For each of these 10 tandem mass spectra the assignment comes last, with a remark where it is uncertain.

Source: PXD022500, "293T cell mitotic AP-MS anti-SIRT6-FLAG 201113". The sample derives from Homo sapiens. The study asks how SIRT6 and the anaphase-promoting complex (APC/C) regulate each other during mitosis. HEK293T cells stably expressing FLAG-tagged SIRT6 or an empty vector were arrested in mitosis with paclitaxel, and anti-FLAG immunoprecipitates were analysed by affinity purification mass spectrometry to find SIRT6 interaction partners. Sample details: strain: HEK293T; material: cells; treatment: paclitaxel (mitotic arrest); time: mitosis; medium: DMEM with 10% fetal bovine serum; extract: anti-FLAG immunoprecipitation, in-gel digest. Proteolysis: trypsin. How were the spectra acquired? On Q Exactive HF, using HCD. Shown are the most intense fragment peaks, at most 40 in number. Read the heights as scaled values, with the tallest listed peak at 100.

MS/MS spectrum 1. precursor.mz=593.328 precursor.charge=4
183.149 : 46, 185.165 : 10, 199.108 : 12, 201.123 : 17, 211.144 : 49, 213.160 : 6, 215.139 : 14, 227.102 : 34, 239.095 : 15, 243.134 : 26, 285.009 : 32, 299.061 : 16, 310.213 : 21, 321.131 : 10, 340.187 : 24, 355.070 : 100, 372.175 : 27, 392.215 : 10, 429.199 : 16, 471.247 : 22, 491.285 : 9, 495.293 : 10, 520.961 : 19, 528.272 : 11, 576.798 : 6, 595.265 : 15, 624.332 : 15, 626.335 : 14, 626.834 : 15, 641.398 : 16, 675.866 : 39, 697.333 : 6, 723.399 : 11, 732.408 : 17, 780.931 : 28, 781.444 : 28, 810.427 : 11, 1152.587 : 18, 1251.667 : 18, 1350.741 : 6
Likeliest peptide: IEEVPELPLVVEDK(cam)VEGYKK
Chance of being right: 35%
Could also be: IEEVPELPLVVE(cam)DKVEGYKK [20%]; IEEVPELPLVVED(cam)KVEGYKK [20%]
Ion assignments (first sequence):
215.139: a2
243.134: b2
310.213: internal PLV
340.187: internal PEL
372.175: b3
471.247: b4
495.293: y4
520.961: y13^3+
576.798: y9^2+
624.332: y5
626.335: y10^2+
626.834: y10^2+ isotope
675.866: y11^2+
697.333: b6
723.399: y6
732.408: y12^2+
780.931: y13^2+
810.427: b7
1152.587: y9
1251.667: y10
1350.741: y11

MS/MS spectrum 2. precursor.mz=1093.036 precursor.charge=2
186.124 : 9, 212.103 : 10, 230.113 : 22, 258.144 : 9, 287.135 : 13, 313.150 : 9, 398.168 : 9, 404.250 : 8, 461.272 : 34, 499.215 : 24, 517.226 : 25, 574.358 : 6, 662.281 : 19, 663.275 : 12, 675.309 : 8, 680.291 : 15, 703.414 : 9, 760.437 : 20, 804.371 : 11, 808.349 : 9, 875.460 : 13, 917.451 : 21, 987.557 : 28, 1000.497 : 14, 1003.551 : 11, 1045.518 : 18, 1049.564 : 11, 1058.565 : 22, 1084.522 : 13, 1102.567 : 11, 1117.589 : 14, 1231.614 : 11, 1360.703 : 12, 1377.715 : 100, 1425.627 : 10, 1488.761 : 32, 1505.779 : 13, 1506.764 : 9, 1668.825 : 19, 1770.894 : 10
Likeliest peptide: ADTQTYQPYNKDWIK(cam)EK
Chance of being right: 70%
Ion assignments:
212.103: internal TQ-H2O
230.113: internal TQ
258.144: y2-H2O
398.168: b4-H2O
461.272: y3
499.215: b5-H2O
517.226: b5
574.358: y4
662.281: b6-H2O
680.291: b6
760.437: y5
804.371: internal PYNKDW
808.349: b7
875.460: y6
1003.551: y7
1084.522: prec-NH3^2+
1117.589: y8
1360.703: y10-NH3
1377.715: y10
1425.627: b12
1488.761: y11-NH3
1505.779: y11
1668.825: y12

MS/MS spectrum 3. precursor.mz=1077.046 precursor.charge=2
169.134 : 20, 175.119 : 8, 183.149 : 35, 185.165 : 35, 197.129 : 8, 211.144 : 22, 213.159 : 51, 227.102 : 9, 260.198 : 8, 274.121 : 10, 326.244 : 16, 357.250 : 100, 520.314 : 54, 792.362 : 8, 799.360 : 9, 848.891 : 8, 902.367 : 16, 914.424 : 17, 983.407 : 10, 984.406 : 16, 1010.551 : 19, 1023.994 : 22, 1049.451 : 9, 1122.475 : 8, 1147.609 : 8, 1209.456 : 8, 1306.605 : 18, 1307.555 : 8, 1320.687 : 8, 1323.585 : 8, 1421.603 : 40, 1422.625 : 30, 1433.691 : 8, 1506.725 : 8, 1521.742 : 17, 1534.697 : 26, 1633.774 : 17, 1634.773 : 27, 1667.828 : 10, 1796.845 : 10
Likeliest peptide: VLLC(cam)FSN(deam)GNHYDIVYPIK
Chance of being right: 65%
Could also be: VLLC(cam)FSNGN(deam)HYDIVYPIK [30%]
Ion assignments (first sequence):
183.149: internal PI-CO
185.165: a2
211.144: internal PI
213.159: b2
260.198: y2
274.121: internal LC(cam)
326.244: b3
357.250: y3
520.314: y4
914.424: y15^2+
1010.551: y8
1147.609: y9
1306.605: b11
1421.603: b12
1433.691: y12
1534.697: b13
1633.774: b14
1634.773: b14 isotope
1667.828: y14
1796.845: b15

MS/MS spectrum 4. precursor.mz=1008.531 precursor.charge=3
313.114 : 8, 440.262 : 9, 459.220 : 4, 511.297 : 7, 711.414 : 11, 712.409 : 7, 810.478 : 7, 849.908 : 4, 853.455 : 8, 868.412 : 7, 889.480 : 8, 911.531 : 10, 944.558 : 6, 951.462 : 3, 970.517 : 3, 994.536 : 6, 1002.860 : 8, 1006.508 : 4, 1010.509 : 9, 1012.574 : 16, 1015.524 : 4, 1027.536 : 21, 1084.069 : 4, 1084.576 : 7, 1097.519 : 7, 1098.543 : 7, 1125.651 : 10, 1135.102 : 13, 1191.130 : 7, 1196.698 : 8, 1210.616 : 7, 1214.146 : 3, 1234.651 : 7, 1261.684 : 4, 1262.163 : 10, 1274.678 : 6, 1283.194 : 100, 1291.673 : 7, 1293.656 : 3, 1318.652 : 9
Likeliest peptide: unidentified

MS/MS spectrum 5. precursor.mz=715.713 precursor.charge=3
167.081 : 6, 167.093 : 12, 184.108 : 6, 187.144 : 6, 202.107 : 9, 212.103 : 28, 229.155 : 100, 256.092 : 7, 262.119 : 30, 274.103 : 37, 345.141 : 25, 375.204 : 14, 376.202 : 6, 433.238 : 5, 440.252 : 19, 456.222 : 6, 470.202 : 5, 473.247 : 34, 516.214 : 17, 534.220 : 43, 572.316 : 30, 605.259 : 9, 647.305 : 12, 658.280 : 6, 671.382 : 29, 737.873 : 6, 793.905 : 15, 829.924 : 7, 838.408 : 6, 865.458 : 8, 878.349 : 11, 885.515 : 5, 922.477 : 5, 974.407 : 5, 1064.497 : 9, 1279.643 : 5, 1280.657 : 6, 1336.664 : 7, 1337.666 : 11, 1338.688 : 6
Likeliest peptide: FNLLAHLADDLGH(cam)VVPNSR
Chance of being right: 55%
Could also be: FNLLAH(cam)LADDLGHVVPNSR [10%]
Ion assignments (first sequence):
262.119: b2
375.204: b3
433.238: y7^2+
456.222: y4-NH3
473.247: y4
572.316: y5
671.382: y6
737.873: b13^2+
793.905: y14^2+
865.458: y7
922.477: y8
1280.657: b12
1336.664: y12
1337.666: y12 isotope

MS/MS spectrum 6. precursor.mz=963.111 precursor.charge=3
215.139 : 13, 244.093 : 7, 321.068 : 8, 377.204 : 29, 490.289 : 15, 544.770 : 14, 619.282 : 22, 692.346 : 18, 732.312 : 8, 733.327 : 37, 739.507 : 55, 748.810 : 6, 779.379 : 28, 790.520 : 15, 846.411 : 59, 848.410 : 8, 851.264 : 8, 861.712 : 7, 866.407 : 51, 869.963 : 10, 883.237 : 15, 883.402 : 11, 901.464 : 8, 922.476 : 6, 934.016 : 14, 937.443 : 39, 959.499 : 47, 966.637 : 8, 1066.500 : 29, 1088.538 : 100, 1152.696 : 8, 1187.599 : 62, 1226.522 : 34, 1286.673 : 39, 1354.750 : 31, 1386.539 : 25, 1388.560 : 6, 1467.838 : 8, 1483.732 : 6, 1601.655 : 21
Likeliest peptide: EQE(-h2o)LHNLLEVVSQC(cam)C(cam)EASSSDITEK
Chance of being right: 40%
Could also be: E(-h2o)QELHNLLEVVSQC(cam)C(cam)EASSSDITEK [40%]
Ion assignments (first sequence):
215.139: internal IT
321.068: internal C(cam)C(cam)
377.204: y3
490.289: y4
544.770: b9^2+
619.282: b5
692.346: y6
733.327: b6
748.810: y13-H2O^2+
779.379: y7
846.411: b7
848.410: y8-H2O
866.407: y8
937.443: y9
959.499: b8
1066.500: y10
1088.538: b9
1187.599: b10
1226.522: y11
1286.673: b11
1386.539: y12
1483.732: b13-H2O
1601.655: y14

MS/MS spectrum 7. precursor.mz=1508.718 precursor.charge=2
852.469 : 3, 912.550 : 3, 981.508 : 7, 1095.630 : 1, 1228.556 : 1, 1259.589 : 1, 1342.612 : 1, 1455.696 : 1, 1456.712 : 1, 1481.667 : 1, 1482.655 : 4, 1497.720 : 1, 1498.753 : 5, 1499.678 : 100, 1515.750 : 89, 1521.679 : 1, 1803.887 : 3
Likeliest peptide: no reliable match

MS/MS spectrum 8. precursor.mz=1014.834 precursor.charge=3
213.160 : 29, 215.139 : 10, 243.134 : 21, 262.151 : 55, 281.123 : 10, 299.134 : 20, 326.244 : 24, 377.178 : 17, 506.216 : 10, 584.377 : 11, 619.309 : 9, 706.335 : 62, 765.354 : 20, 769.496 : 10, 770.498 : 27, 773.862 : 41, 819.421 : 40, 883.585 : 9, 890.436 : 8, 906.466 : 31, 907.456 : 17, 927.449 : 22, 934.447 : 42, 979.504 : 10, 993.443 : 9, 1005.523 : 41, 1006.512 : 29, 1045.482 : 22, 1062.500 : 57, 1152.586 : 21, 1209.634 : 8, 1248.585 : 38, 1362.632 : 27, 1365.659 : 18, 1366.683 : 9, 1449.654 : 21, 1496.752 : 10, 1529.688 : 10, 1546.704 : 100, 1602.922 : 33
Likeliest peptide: LESYVK(cam)EVFGSSLPSNWQDISLEDSR
Chance of being right: 45%
Could also be: LESYVKE(cam)VFGSSLPSNWQDISLEDSR [25%]
Ion assignments (first sequence):
215.139: a2
243.134: b2
262.151: y2
281.123: internal PSN-H2O
299.134: internal PSN
377.178: y3
506.216: y4
619.309: y5
706.335: y6
765.354: y13-NH3^2+
773.862: y13^2+
819.421: y7
906.466: b7
934.447: y8
1005.523: b8
1045.482: y9-NH3
1062.500: y9
1152.586: b9
1209.634: b10
1248.585: y10
1362.632: y11
1365.659: b12-H2O
1449.654: y12
1496.752: b13
1529.688: y13-NH3
1546.704: y13

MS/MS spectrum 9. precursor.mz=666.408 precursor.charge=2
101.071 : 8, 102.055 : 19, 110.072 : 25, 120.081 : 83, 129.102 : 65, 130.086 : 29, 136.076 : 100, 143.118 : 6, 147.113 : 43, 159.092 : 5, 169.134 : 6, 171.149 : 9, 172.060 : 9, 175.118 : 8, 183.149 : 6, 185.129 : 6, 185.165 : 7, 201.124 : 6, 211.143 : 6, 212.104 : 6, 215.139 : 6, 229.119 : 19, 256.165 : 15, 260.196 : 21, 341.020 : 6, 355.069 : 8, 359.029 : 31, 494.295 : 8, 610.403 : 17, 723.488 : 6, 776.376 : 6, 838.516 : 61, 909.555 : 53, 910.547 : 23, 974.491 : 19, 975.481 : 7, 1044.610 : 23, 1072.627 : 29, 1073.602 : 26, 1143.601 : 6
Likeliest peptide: (cam)-RILGLLDAYLK
Chance of being right: 55%
Ion assignments:
129.102: y1-H2O
130.086: y1-NH3
136.076: Imm-Y
147.113: y1
201.124: internal LD-CO
229.119: internal LD
260.196: y2
494.295: y4
610.403: b5
723.488: b6
838.516: b7
909.555: b8
1072.627: b9

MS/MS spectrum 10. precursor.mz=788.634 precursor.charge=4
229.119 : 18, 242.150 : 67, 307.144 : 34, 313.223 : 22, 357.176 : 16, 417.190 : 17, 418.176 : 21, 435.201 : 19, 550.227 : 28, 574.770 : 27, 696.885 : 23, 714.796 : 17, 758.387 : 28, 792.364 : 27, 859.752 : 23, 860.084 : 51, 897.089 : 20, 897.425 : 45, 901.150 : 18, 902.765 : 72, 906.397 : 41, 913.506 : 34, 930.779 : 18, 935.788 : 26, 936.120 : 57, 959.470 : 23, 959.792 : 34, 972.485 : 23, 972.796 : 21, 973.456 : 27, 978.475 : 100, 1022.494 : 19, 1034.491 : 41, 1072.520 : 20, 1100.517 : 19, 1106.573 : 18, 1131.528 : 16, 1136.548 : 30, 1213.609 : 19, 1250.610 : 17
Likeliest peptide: no confident match